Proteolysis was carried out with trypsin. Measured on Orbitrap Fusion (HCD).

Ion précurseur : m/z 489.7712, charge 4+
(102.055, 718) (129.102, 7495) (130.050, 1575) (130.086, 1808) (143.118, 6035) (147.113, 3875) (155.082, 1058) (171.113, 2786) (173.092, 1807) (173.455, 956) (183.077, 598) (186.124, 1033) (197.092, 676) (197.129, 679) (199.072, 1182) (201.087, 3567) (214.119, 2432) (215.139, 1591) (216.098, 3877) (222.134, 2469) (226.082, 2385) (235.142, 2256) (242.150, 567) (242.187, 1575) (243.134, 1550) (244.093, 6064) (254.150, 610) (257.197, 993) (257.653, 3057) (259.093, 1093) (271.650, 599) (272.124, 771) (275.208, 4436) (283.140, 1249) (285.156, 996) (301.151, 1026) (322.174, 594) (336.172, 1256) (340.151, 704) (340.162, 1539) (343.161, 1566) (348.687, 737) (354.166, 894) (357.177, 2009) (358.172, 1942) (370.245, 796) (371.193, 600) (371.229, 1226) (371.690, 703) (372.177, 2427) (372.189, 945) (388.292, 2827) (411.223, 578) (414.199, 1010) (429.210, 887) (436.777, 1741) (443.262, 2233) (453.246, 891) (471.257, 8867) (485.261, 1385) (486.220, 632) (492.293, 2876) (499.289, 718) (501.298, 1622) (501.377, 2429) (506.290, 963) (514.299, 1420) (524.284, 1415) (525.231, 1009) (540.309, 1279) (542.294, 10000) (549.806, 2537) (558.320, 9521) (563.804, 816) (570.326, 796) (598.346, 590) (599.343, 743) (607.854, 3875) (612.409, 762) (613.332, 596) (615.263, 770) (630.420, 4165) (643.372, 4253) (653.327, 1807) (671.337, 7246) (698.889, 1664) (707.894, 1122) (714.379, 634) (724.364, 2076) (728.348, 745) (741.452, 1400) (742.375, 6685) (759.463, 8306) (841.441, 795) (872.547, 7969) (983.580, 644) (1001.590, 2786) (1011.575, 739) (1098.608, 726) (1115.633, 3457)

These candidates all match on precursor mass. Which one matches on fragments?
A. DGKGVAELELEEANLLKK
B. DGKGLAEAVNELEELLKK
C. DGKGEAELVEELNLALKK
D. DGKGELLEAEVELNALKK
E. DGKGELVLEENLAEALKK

B

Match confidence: confident
Interpreted peaks: 102.055 [imm. E], 129.102 [y1-H2O], 130.086 [y1-NH3], 143.118 [internal-GL-CO], 147.113 [y1], 171.113 [internal-GL], 173.092 [internal-AE-CO], 183.077 [internal-AE-H2O], 186.124 [internal-GK], 201.087 [internal-AE], 214.119 [internal-VN], 215.139 [internal-EL-CO], 216.098 [internal-NE-CO], 226.082 [internal-NE-H2O], 242.150 [internal-GLA], 242.187 [internal-LK], 243.134 [internal-EL], 244.093 [internal-NE], 257.197 [y2-H2O], 259.093 [internal-EE], 271.650 [b6^2+], 272.124 [internal-AEA], 275.208 [y2], 283.140 [b3-H2O], 285.156 [internal-AVN], 301.151 [b3], 336.172 [b7^2+], 340.162 [b4-H2O], 343.161 [internal-VNE], 354.166 [internal-ELE-H2O], 357.177 [internal-NEL], 358.172 [b4], 370.245 [internal-KGLA], 371.193 [internal-GLAE], 371.229 [y6-H2O^2+], 371.690 [b8^2+], 372.177 [internal-ELE], 388.292 [y3], 414.199 [internal-EAVN], 436.777 [y7^2+], 443.262 [a5], 453.246 [b5-H2O], 471.257 [b5], 485.261 [internal-LEEL], 486.220 [internal-NELE], 492.293 [y8-H2O^2+], 501.298 [y8^2+], 501.377 [y4], 514.299 [a6], 524.284 [b6-H2O], 542.294 [b6], 549.806 [y9-NH3^2+], 558.320 [y9^2+], 599.343 [y10-NH3^2+], 607.854 [y10^2+], 612.409 [y5-H2O], 630.420 [y5], 643.372 [y11^2+], 653.327 [b7-H2O], 671.337 [b7], 698.889 [y12-H2O^2+], 707.894 [y12^2+], 714.379 [a8], 724.364 [b8-H2O], 728.348 [b14^2+], 741.452 [y6-H2O], 742.375 [b8], 759.463 [y6], 841.441 [b9], 872.547 [y7], 983.580 [y8-H2O], 1001.590 [y8], 1098.608 [y9-NH3], 1115.633 [y9]